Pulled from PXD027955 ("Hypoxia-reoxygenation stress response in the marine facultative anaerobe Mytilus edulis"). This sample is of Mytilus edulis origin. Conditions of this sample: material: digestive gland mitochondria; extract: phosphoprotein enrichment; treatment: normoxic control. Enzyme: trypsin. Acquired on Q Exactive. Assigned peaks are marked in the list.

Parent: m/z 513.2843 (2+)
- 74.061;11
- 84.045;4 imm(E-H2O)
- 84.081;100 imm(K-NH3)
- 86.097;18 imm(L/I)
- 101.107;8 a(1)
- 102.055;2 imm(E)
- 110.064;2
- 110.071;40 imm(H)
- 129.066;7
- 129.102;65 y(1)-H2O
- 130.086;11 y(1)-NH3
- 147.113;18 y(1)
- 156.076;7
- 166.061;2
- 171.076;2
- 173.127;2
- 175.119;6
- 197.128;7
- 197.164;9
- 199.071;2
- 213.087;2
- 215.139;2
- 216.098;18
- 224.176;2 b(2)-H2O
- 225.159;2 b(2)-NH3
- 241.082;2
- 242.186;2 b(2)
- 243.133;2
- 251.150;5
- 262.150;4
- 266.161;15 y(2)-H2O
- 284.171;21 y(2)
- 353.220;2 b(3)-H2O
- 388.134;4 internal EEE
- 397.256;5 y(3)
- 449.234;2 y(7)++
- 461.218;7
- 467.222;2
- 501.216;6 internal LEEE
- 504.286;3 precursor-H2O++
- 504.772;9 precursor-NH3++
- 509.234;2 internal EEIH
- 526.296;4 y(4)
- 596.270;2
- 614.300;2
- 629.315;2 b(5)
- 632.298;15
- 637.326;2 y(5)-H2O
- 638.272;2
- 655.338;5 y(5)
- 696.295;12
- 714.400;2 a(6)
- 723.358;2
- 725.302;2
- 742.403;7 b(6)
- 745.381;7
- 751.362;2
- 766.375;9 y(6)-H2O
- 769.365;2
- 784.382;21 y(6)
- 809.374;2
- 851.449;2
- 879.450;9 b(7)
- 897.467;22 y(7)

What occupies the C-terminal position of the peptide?
That is lysine (K).

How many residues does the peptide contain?
A total of 8 residues.

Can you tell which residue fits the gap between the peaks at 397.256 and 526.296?
The step is 129.040; glutamate (E) has residue mass 129.043 and matches it.

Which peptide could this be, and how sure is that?
- KLEEEIHK (99%)

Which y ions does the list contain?
y1, y2, y3, y4, y5, y6 and y7.

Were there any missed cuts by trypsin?
The missed-cleavage count is 1, with no cut after K1.

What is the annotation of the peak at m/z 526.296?
The annotation at m/z 526.296 is y(4), which stands for the last 4 residues (EIHK), charge 1+.